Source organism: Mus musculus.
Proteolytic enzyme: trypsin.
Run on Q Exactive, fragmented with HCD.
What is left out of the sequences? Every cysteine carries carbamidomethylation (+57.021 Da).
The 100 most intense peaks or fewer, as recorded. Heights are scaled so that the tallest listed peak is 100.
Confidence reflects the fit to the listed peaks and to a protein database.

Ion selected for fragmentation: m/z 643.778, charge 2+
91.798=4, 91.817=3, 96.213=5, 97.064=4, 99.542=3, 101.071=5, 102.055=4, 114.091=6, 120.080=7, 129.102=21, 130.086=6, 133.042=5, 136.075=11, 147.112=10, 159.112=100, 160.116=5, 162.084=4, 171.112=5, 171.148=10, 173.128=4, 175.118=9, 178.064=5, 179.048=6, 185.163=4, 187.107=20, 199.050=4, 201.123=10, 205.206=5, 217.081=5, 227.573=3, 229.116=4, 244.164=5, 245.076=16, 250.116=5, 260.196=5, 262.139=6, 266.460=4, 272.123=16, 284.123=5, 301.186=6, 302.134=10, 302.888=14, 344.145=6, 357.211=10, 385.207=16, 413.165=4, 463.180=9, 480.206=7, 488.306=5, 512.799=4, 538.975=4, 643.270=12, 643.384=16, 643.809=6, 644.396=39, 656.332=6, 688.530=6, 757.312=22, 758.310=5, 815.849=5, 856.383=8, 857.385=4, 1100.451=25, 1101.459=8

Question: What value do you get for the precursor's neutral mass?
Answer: A neutral mass of 1285.541 Da follows from (m/z − 1.00728) × 2.

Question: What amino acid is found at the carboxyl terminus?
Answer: Lysine (K).

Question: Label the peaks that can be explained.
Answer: y1+ 147.112, y2+ 262.139, y3+ 480.206, y5+ 757.312, y6+ 856.383, y8+ 1100.451, b2+ 187.107, b3+ 302.134, y1-H2O+ 129.102, y1-NH3+ 130.086, y3-NH3+ 463.180, b3-H2O+ 284.123, b4-H2O+ 413.165, a2+ 159.112, int(EV-CO) 201.123, int(DE-CO) 217.081, int(EV) 229.116, int(DE) 245.076, int(VDE) 344.145, immonium E 102.055, immonium Y 136.075, a2+ M+1 160.116, y5+ M+1 758.310, y6+ M+1 857.385, y8+ M+1 1101.459

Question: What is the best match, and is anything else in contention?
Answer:
* SVDEVNYW(+31.99)DK (confidence 90%)

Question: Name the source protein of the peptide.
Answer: 2-oxoisovalerate dehydrogenase subunit alpha, mitochondrial (Bckdha, P50136), residues 344 to 353.

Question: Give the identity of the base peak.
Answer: The ion a2+ accounts for m/z 159.112: the first 2 residues (SV), charge 1+, minus CO.

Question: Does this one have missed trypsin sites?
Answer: None.

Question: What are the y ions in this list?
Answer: y1, y2, y3, y5, y6 and y8.